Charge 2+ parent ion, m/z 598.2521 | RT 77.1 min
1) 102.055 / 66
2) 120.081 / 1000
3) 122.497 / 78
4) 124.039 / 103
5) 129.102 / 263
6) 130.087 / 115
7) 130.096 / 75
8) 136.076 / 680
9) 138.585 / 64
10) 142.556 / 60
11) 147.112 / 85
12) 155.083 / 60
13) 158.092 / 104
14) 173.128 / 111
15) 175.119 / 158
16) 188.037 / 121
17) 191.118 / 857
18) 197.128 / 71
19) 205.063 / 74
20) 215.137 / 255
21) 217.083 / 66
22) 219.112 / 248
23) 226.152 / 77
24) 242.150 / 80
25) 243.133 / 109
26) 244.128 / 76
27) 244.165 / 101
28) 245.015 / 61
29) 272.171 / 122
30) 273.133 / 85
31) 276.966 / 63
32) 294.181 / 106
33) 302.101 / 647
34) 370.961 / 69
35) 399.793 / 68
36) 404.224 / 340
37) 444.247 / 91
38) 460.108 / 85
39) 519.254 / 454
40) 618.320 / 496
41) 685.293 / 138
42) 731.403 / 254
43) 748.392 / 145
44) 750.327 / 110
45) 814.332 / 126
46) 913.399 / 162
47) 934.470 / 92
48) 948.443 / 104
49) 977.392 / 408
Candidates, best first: {"AFYEEM(+15.99)DFK": 0.99}
Mods: oxidation on M6
Elemental formula: C55H74N10O18S
Intensity explained: 45%
Backbone bonds with an ion: 5 of 8
Protein: DNA polymerase I (polA, A0A3Q8C9T4)
Observed mass: 1194.490 Da
Order taken from the database: A1-F2, E5-D7
Ion assignments: 120.081 imm. F; 191.118 a2; 136.076 imm. Y; 977.392 y7; 129.102 y1-H2O; 219.112 b2; 685.293 y5; 814.332 y6; 130.087 y1-NH3; 750.327 y6-CH4SO; 294.181 y2; 147.112 y1; 102.055 imm. E

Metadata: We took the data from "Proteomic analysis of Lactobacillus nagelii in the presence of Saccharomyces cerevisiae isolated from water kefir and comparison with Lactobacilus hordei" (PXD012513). Sample conditions: organism: Liquorilactobacillus hordei; strain: TMW 1.1822; material: whole culture cells; treatment: none (single culture); time: 10 hour; medium: water kefir medium. The protease used was trypsin. Data were collected with HCD fragmentation on Q Exactive HF.